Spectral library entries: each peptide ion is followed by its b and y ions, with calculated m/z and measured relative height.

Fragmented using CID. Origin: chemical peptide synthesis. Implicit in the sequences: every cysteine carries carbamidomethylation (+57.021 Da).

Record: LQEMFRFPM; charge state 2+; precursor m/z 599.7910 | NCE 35
242.150 ... 37 <b2>
247.111 ... 34 <y2>
371.193 ... 20 <b3>
394.180 ... 23 <y3>
403.205 ... 2 <b6 2+>
476.739 ... 5 <b7 2+>
479.220 ... 2 <y7 2+>
502.233 ... 15 <b4>
525.266 ... 29 <b8 2+>
543.249 ... 13 <y8 2+>
550.281 ... 26 <y4>
649.301 ... 8 <b5>
697.349 ... 32 <y5>
805.403 ... 31 <b6>
828.390 ... 29 <y6>
952.471 ... 60 <b7>
957.432 ... 100 <y7>
1049.524 ... 2 <b8>

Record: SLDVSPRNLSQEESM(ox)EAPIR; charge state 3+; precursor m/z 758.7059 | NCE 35
288.203 ... 2 <y2>
316.150 ... 12 <b3>
385.256 ... 54 <y3>
410.205 ... 5 <y7 2+>
415.219 ... 8 <b4>
456.293 ... 29 <y4>
474.726 ... 3 <y8 2+>
491.769 ... 5 <b9 2+>
502.251 ... 12 <b5>
535.285 ... 3 <b10 2+>
539.248 ... 5 <y9 2+>
585.336 ... 21 <y5>
599.304 ... 8 <b6>
603.277 ... 10 <y10 2+>
646.793 ... 6 <y11 2+>
663.836 ... 15 <b12 2+>
703.335 ... 8 <y12 2+>
728.357 ... 34 <b13 2+>
732.371 ... 19 <y6>
771.873 ... 3 <b14 2+>
819.403 ... 30 <y7>
838.407 ... 2 <y14 2+>
845.391 ... 13 <b15 2+>
869.448 ... 3 <b8>
886.933 ... 41 <y15 2+>
909.912 ... 37 <b16 2+>
930.449 ... 73 <y16 2+>
945.431 ... 100 <b17 2+>
948.445 ... 17 <y8>
979.984 ... 34 <y17 2+>
982.532 ... 10 <b9>
1037.497 ... 94 <y18 2+>
1050.499 ... 12 <b19 2+>
1069.564 ... 7 <b10>
1077.488 ... 8 <y9>
1197.622 ... 6 <b11>
1205.547 ... 2 <y10>
1292.579 ... 1 <y11>
1326.665 ... 3 <b12>
1455.707 ... 3 <b13>

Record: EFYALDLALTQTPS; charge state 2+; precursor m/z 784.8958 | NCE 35
277.118 ... 2 <b2>
304.150 ... 19 <y3>
432.209 ... 8 <y4>
440.182 ... 3 <b3>
511.219 ... 6 <b4>
533.257 ... 51 <y5>
624.303 ... 32 <b5>
646.341 ... 49 <y6>
717.378 ... 54 <y7>
739.330 ... 23 <b6>
830.462 ... 17 <y8>
852.414 ... 57 <b7>
923.451 ... 66 <b8>
945.489 ... 39 <y9>
1036.535 ... 100 <b9>
1058.573 ... 10 <y10>
1129.610 ... 6 <y11>
1137.583 ... 21 <b10>
1265.641 ... 26 <b11>
1366.689 ... 66 <b12>

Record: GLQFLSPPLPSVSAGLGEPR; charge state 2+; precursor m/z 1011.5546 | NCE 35
446.240 ... 2 <b4>
458.236 ... 3 <y4>
559.324 ... 8 <b5>
628.341 ... 12 <y6>
646.356 ... 21 <b6>
688.880 ... 48 <y14 2+>
699.378 ... 2 <y7>
732.396 ... 4 <y15 2+>
743.409 ... 2 <b7>
786.410 ... 8 <y8>
862.473 ... 4 <y17 2+>
885.479 ... 1 <y9>
926.502 ... 3 <y18 2+>
953.545 ... 17 <b9>
1069.564 ... 27 <y11>
1236.699 ... 4 <b12>
1279.700 ... 6 <y13>
1323.731 ... 2 <b13>
1376.753 ... 100 <y14>
1394.768 ... 2 <b14>
1463.785 ... 32 <y15>
1564.873 ... 3 <b16>
1576.869 ... 3 <y16>
1750.937 ... 5 <b18>

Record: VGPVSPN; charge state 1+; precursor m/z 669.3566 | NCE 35
230.114 ... 23 <y2>
254.150 ... 8 <b3>
317.146 ... 36 <y3>
353.218 ... 4 <b4>
440.250 ... 100 <b5>
513.267 ... 71 <y5>
537.303 ... 13 <b6>
570.288 ... 18 <y6>

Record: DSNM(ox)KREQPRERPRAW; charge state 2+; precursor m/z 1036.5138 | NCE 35
529.288 ... 9 <y4>
685.389 ... 14 <y5>
748.341 ... 5 <b6>
804.945 ... 7 <y12 2+>
814.432 ... 7 <y6>
820.900 ... 5 <b13 2+>
877.383 ... 5 <b7>
878.463 ... 9 <y13 2+>
934.469 ... 7 <b15 2+>
970.533 ... 14 <y7>
979.000 ... 77 <y15 2+>
1005.442 ... 100 <b8>
1067.586 ... 5 <y8>
1195.644 ... 7 <y9>
1258.596 ... 9 <b10>
1324.687 ... 7 <y10>
1387.638 ... 2 <b11>
1543.739 ... 2 <b12>

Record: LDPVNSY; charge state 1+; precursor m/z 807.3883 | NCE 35
326.171 ... 1 <b3>
383.156 ... 4 <y3>
425.239 ... 8 <b4>
539.282 ... 13 <b5>
579.277 ... 100 <y5>
626.314 ... 31 <b6>
694.304 ... 1 <y6>

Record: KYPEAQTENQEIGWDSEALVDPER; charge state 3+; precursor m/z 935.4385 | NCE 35
292.166 ... 2 <b2>
359.182 ... 1 <b6 2+>
401.214 ... 70 <y3>
516.241 ... 73 <y4>
518.261 ... 5 <b4>
589.298 ... 7 <b5>
595.278 ... 3 <b10 2+>
615.310 ... 44 <y5>
658.810 ... 3 <y11 2+>
659.799 ... 7 <b11 2+>
687.320 ... 3 <y12 2+>
716.341 ... 13 <b12 2+>
717.357 ... 11 <b6>
728.394 ... 42 <y6>
743.862 ... 3 <y13 2+>
744.852 ... 11 <b13 2+>
799.431 ... 39 <y7>
808.384 ... 2 <y14 2+>
818.404 ... 6 <b7>
837.892 ... 23 <b14 2+>
872.413 ... 10 <y15 2+>
895.405 ... 36 <b15 2+>
928.473 ... 3 <y8>
947.447 ... 6 <b8>
993.956 ... 1 <y17 2+>
1003.442 ... 26 <b17 2+>
1015.505 ... 26 <y9>
1038.961 ... 33 <b18 2+>
1044.479 ... 4 <y18 2+>
1061.490 ... 7 <b9>
1095.503 ... 51 <b19 2+>
1108.509 ... 3 <y19 2+>
1130.532 ... 42 <y10>
1144.027 ... 4 <y20 2+>
1145.037 ... 100 <b20 2+>
1189.548 ... 5 <b10>
1202.551 ... 68 <b21 2+>
1208.549 ... 2 <y21 2+>
1257.075 ... 7 <y22 2+>
1315.598 ... 6 <b23 2+>
1316.612 ... 12 <y11>
1318.591 ... 13 <b11>
1338.607 ... 1 <y23 2+>
1373.633 ... 30 <y12>
1431.675 ... 11 <b12>
1486.717 ... 4 <y13>
1488.697 ... 5 <b13>
1615.760 ... 2 <y14>
1674.776 ... 1 <b14>

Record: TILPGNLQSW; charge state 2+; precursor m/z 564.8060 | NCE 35
205.097 ... 11 <y1>
215.139 ... 23 <b2>
292.129 ... 9 <y2>
328.223 ... 35 <b3>
420.188 ... 5 <y3>
425.276 ... 2 <b4>
482.297 ... 2 <b5>
533.272 ... 26 <y4>
596.340 ... 12 <b6>
647.315 ... 2 <y5>
709.424 ... 5 <b7>
801.389 ... 100 <y7>
837.483 ... 8 <b8>
914.473 ... 3 <y8>
924.515 ... 16 <b9>

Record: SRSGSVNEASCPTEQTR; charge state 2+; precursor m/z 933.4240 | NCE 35
276.167 ... 2 <y2>
331.172 ... 2 <b3>
388.194 ... 4 <b4>
404.225 ... 21 <y3>
475.226 ... 3 <b5>
488.228 ... 3 <b10 2+>
533.268 ... 7 <y4>
568.243 ... 1 <b11 2+>
574.294 ... 7 <b6>
616.770 ... 3 <b12 2+>
634.315 ... 5 <y5>
667.294 ... 2 <b13 2+>
688.337 ... 17 <b7>
696.315 ... 5 <y12 2+>
731.368 ... 64 <y6>
768.341 ... 1 <y14 2+>
795.844 ... 1 <b15 2+>
811.857 ... 2 <y15 2+>
817.380 ... 66 <b8>
846.368 ... 3 <b16 2+>
888.417 ... 42 <b9>
889.908 ... 20 <y16 2+>
891.399 ... 25 <y7>
975.449 ... 17 <b10>
978.431 ... 38 <y8>
1049.468 ... 100 <y9>
1135.480 ... 47 <b11>
1178.511 ... 23 <y10>
1232.532 ... 2 <b12>
1292.554 ... 30 <y11>
1333.580 ... 9 <b13>
1391.622 ... 17 <y12>
1462.623 ... 53 <b14>
1478.654 ... 6 <y13>
1535.675 ... 12 <y14>
1590.681 ... 6 <b15>
1622.708 ... 28 <y15>
1691.729 ... 15 <b16>

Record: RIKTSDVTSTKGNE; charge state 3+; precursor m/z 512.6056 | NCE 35
250.171 ... 3 <b4 2+>
262.103 ... 1 <y2>
270.192 ... 9 <b2>
293.687 ... 6 <b5 2+>
319.125 ... 6 <y3>
351.201 ... 52 <b6 2+>
368.677 ... 4 <y7 2+>
398.287 ... 11 <b3>
400.735 ... 52 <b7 2+>
418.211 ... 7 <y8 2+>
447.220 ... 11 <y4>
451.259 ... 12 <b8 2+>
494.775 ... 53 <b9 2+>
499.335 ... 9 <b4>
519.241 ... 1 <y10 2+>
545.299 ... 6 <b10 2+>
548.267 ... 18 <y5>
569.765 ... 2 <y11 2+>
586.367 ... 3 <b5>
609.346 ... 13 <b11 2+>
635.299 ... 73 <y6>
637.857 ... 12 <b12 2+>
694.878 ... 39 <b13 2+>
701.394 ... 15 <b6>
736.347 ... 100 <y7>
800.462 ... 10 <b7>
835.416 ... 23 <y8>
950.443 ... 1 <y9>

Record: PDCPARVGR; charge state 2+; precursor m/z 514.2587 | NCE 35
328.204 ... 2 <y6 2+>
373.118 ... 1 <b3>
408.219 ... 100 <y7 2+>
465.732 ... 2 <y8 2+>
487.310 ... 2 <y4>
655.400 ... 2 <y6>
697.309 ... 1 <b6>
853.398 ... 1 <b8>

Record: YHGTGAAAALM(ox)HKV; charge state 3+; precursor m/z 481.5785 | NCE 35
246.181 ... 3 <y2>
301.130 ... 27 <b2>
322.183 ... 2 <y5 2+>
358.151 ... 5 <b3>
365.169 ... 4 <b8 2+>
383.240 ... 3 <y3>
393.221 ... 4 <y7 2+>
400.688 ... 5 <b9 2+>
428.739 ... 2 <y8 2+>
457.230 ... 1 <b10 2+>
459.199 ... 2 <b4>
464.258 ... 7 <y9 2+>
492.768 ... 1 <y10 2+>
516.220 ... 1 <b5>
530.276 ... 5 <y4>
530.748 ... 2 <b11 2+>
543.292 ... 3 <y11 2+>
571.803 ... 100 <y12 2+>
587.257 ... 2 <b6>
599.277 ... 5 <b12 2+>
640.332 ... 8 <y13 2+>
643.360 ... 6 <y5>
658.294 ... 7 <b7>
663.325 ... 3 <b13 2+>
714.397 ... 6 <y6>
729.331 ... 5 <b8>
785.434 ... 3 <y7>
800.369 ... 4 <b9>
856.471 ... 1 <y8>